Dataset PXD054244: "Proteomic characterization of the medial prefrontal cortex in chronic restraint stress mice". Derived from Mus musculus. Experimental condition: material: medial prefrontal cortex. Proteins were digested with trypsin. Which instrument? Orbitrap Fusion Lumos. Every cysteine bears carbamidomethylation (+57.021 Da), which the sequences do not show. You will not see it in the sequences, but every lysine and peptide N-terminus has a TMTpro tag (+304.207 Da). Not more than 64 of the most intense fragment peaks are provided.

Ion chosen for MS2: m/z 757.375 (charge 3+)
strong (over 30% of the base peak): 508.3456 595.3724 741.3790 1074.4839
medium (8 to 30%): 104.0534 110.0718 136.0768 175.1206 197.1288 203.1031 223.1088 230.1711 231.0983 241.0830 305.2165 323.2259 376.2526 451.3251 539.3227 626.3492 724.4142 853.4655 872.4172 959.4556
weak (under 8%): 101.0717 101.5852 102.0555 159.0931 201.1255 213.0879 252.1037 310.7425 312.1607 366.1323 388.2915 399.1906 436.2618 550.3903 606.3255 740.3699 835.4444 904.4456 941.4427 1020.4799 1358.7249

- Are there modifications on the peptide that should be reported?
  No modifications to list.

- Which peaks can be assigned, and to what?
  {"451.3251": "y1", "508.3456": "y2", "595.3724": "y3", "724.4142": "y4", "853.4655": "y5", "376.2526": "b1", "539.3227": "b2", "626.3492": "b3", "741.3790": "b4", "872.4172": "b5", "959.4556": "b6", "1074.4839": "b7", "835.4444": "y5-H2O", "941.4427": "b6-H2O", "203.1031": "int. TE-CO", "213.0879": "int. TE-H2O", "231.0983": "int. TE", "366.1323": "int. YSD", "102.0555": "E immonium", "104.0534": "M immonium", "136.0768": "Y immonium", "305.2165": "whole tag"}

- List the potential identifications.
  AYSDMSDLTEEESGK
Probability: 0.99

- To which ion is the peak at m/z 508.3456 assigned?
  m/z 508.3456 corresponds to y2, i.e. the last 2 residues (GK), charge 1+.